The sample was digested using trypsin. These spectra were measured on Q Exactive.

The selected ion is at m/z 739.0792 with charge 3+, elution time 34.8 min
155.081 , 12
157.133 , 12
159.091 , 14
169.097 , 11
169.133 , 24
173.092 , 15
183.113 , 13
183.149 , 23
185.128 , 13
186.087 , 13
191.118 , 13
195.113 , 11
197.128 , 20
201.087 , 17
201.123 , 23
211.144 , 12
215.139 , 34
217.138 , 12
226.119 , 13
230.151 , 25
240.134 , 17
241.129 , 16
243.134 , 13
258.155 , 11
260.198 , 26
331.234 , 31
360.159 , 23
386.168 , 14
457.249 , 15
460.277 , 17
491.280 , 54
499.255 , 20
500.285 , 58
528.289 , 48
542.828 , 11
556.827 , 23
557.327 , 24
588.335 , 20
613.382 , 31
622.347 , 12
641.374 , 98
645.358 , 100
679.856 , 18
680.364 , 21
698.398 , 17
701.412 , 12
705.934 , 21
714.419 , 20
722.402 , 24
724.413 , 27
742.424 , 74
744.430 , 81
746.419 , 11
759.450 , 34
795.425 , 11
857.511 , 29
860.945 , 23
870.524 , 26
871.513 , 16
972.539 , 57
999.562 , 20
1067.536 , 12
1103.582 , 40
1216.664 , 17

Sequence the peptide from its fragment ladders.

Precursor m/z = 739.0792, charge = 3+, neutral mass = 2214.216 Da.

y ions in order from the C-terminus, measured from water plus a proton (19.018):
y2 260.198: +241.180 = maybe K + L/I; order not shown
y3 331.234: +71.036 = A
y4 460.277: +129.043 = E
y? 588.335: +128.058 = maybe Q, or A + G; order not shown
y? 645.358: +57.023 = G
y? 744.430: +99.072 = V
y? 857.511: +113.081 = L/I
y? 972.539: +115.028 = D
y? 1103.582: +131.043 = M
y? 1216.664: +113.082 = L/I
Spacing between the final y ion and MH+: 998.56 = a gap that this step does not resolve

b-ion series, N-terminus onward, starting at 1.007 (a proton):
b2 258.155: +257.148 = maybe E + K, or R + T; order not shown
b4 457.249: +199.094 = maybe A + Q; order not shown
b5 528.289: +71.040 = A
b6 641.374: +113.085 = L/I
b7 742.424: +101.050 = T
b8 870.524: +128.100 = K
b9 999.562: +129.038 = E

What the steps support is [257.148 Da][199.094 Da]ALTKELMDLVG[128.058 Da]EA[241.180 Da]; they leave the rest open. L = Leu or Ile.

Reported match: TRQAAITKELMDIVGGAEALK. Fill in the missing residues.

257.148: TR, 257.149 by calculation
199.094: QA, 199.096 by calculation
128.058: GA, 128.059 by calculation
241.180: LK, 241.179 by calculation
Calculated mass 2214.204 Da; observed 2214.216 Da.

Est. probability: 0.99
Marked peaks:
y(7): 645.358
b(6): 641.374
y(8): 744.430
b(7): 742.424
b(9)^2: 500.285
y(10): 972.539
b(9)-18^2: 491.280
b(5): 528.289
y(11): 1103.582
internal IT: 215.139
a(6): 613.382
y(3): 331.234
y(9): 857.511
b(7)-18: 724.413
y(2): 260.198
b(8): 870.524
internal TK: 230.151
b(10)^2 M+1: 557.327
b(10)^2: 556.827
internal LMD: 360.159
internal IT-18: 197.128
b(9): 999.562
y(6): 588.335
b(12)^2: 679.856
internal AE: 201.087
y(4): 460.277
y(12): 1216.664
b(2)-17: 241.129
internal AE-28: 173.092
b(4): 457.249
internal EL: 243.134
internal AI: 185.128
internal GGA: 186.087
b(11)^2: 622.347
internal AI-28: 157.133
b(2): 258.155